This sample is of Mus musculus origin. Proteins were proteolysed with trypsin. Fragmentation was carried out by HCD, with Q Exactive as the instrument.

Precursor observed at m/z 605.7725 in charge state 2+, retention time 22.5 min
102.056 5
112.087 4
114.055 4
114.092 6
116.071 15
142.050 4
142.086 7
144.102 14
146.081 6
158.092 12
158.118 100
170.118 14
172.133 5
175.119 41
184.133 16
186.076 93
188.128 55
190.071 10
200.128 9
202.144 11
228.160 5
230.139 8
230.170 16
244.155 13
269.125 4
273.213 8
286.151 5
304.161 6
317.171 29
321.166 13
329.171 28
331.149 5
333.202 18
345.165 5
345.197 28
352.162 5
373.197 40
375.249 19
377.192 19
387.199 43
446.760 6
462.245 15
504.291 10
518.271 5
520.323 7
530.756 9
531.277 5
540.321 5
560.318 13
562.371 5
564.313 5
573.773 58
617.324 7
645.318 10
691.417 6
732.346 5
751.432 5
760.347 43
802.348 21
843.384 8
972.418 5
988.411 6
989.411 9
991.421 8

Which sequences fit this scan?
[TMT6plex]-DWNDM[Oxidation]ER - secure, 99%

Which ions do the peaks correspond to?
imm E (102.056), imm R-NH3 (112.087), y1-NH3+ (158.092), y1+ (175.119), intact tag (230.170), y2-H2O+ (286.151), y2+ (304.161), b1+ (345.197), y3-CH4SO+ (387.199), b2+ (531.277), precursor-CH4SO++ (573.773), a3+ (617.324), b3+ (645.318), b4+ (760.347), y6-CH4SO+ (802.348), b5-CH4SO+ (843.384)

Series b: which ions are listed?
b1, b2, b3 and b4.

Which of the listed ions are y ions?
y1 and y2.

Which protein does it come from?
Beta-centractin (Actr1b, Q8R5C5), residues 82 to 88 (shared; other genes: 1).